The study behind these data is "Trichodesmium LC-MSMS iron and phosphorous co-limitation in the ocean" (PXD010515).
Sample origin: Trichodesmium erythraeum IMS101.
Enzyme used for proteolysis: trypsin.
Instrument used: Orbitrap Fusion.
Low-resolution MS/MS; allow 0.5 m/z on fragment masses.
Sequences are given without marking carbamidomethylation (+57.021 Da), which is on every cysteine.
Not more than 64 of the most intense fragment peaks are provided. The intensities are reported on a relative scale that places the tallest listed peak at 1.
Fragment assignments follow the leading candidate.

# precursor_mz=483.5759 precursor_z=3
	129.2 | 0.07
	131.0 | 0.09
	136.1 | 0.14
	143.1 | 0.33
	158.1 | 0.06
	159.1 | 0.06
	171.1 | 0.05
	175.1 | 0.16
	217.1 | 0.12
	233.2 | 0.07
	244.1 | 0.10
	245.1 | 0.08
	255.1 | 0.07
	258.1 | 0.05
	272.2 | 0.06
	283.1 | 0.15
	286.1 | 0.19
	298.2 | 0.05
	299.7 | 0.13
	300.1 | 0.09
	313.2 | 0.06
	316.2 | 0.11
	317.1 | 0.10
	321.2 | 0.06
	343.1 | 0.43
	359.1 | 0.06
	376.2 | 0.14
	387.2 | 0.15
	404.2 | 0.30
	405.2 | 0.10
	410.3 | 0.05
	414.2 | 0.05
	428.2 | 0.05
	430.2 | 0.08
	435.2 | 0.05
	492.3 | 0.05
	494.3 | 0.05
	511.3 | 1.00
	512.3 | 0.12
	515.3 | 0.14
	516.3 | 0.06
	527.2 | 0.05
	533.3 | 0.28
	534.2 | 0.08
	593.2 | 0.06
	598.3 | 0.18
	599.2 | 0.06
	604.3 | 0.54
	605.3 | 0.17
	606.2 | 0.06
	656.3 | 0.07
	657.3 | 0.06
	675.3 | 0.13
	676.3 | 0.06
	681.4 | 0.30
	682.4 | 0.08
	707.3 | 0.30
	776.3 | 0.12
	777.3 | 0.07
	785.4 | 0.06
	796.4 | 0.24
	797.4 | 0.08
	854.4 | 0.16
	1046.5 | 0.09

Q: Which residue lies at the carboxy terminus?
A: Residue: arginine (R).

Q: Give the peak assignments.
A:
175.1,y(1) +R
404.2,y(4) +SAA
533.3,y(5) +E
604.3,y(6) +A
675.3,y(7) +A
776.3,y(8) +T
1046.5,y(11) +AAQ
159.1,b(2) +GT
158.1,y(1)-NH3
300.1,y(3)-NH3
387.2,y(4)-NH3
527.2,b(6)-H2O
656.3,b(7)-NH3
414.2,b(9)-H2O++
593.2,b(13)-H2O++
131.0,a(2)
405.2,y(4) 13C
534.2,y(5) 13C
605.3,y(6) 13C
676.3,y(7) 13C
777.3,y(8) 13C

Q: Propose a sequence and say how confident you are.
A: GTPFAAQTAAESAAR
Certainty: confident

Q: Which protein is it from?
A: Small ribosomal subunit protein uS11 (rpsK, Q110D0), residues 60 to 74.

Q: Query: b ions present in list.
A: b2.